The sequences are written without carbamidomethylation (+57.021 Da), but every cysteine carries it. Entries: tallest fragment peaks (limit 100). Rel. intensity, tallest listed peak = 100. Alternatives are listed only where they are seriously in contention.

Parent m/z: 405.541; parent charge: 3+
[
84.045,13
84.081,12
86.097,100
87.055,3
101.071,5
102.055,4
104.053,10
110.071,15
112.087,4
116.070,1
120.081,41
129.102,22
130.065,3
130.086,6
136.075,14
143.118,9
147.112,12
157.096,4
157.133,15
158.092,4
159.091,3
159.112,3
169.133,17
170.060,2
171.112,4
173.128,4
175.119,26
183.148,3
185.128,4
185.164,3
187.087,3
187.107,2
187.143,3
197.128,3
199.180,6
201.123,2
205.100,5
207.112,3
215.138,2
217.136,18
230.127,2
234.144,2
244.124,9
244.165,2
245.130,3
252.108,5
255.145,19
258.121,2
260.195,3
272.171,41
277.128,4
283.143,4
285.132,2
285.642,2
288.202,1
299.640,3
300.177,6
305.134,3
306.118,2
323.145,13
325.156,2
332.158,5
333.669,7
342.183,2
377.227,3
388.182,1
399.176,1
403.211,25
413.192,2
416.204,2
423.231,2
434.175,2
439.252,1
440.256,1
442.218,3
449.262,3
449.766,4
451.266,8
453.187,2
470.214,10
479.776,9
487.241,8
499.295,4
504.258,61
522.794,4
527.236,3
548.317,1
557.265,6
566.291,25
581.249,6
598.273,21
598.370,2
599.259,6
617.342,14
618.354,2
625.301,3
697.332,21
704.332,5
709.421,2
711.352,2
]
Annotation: 175.119 y1 +R | 272.171 y2 +P | 403.211 y3 +M | 504.258 y4 +T | 617.342 y5 +I | 323.145 b3 +ANH | 470.214 b4 +F | 598.273 b5 +Q | 299.640 b5(2+) | 711.352 b6 +I | 255.145 y2-NH3 | 305.134 b3-H2O | 306.118 b3-NH3 | 453.187 b4-NH3 | 581.249 b5-NH3 | 158.092 a2 | 442.218 a4 | 187.143 int(IT-CO) | 197.128 int(IT-H2O) | 215.138 int(IT) | 252.108 int(NH) | 285.132 int(HF) | 399.176 int(NHF) | 413.192 int(HFQ) | 527.236 int(NHFQ) | 84.045 imm Q-NH3 | 86.097 imm L/I | 87.055 imm N | 101.071 imm Q | 104.053 imm M | 110.071 imm H | 112.087 imm R-NH3 | 120.081 imm F
First choice: ANHFQITMPR
Conf.: 99%
Elemental formula: C53H83N17O14S | Monoisotopic mass: 1213.6026 Da | Neutral mass: 1213.601 Da | Residues whose order the peaks leave open: A1-H3

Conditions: Species of origin: Nasonia vitripennis. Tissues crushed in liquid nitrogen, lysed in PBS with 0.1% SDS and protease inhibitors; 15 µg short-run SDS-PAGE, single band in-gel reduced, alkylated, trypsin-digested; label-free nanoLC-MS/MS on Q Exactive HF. Proteins were proteolysed with trypsin. Instrument: Q Exactive HF.